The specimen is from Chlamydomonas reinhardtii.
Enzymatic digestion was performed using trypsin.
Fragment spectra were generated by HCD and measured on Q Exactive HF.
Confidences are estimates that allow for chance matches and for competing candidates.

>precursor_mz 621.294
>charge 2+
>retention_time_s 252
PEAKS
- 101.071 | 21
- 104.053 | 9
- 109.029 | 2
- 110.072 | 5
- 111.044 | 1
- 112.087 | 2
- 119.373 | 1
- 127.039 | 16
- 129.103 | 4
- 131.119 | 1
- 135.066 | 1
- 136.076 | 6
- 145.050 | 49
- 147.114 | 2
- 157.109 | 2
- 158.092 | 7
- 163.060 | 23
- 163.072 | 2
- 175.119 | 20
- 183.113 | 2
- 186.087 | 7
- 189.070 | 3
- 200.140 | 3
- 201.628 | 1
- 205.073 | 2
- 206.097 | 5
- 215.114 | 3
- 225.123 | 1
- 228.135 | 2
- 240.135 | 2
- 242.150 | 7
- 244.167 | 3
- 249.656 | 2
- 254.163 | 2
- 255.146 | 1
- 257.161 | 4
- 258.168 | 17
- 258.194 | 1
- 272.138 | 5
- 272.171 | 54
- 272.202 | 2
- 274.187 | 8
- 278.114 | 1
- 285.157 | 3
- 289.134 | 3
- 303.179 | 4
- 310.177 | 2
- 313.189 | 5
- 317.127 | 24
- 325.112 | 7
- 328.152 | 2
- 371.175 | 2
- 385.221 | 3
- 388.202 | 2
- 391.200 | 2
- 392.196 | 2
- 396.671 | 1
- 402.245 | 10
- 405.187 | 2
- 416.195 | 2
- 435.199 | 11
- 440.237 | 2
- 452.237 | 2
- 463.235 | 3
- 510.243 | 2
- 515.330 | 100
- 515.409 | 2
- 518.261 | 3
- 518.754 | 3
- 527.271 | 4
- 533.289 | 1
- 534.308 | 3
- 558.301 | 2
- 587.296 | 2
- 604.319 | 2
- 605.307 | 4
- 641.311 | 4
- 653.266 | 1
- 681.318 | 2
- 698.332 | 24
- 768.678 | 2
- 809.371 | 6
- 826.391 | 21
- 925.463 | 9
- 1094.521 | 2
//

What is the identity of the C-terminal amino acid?
R = arginine.

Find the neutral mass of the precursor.
It comes to 1240.573 Da, via (m/z − 1.00728) × 2.

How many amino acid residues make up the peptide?
It contains 12 residues.

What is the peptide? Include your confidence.
MGQVQGNSHGAR
Estimated confidence: 99%

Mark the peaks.
175.12 → y(1)
303.18 → y(3)
440.24 → y(4)
527.27 → y(5)
641.31 → y(6)
698.33 → y(7)
826.39 → y(8)
925.46 → y(9)
463.24 → y(9)++
189.07 → b(2)
317.13 → b(3)
416.20 → b(4)
157.11 → y(1)-H2O
158.09 → y(1)-NH3
510.24 → y(5)-NH3
809.37 → y(8)-NH3
405.19 → y(8)-NH3++
518.26 → y(10)-H2O++
518.75 → y(10)-NH3++
289.13 → a(3)
388.20 → a(4)
285.16 → internal-GQV
101.07 → Q immonium
104.05 → M immonium
110.07 → H immonium
112.09 → R-NH3 immonium

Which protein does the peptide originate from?
Uncharacterized protein (CHLRE_03g144544v5, A0A2K3DV43), residues 20 to 31.

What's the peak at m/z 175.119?
m/z 175.119 = y(1); the last residue (R), charge 1+.

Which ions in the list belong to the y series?
y1, y3, y4, y5, y6, y7, y8 and y9.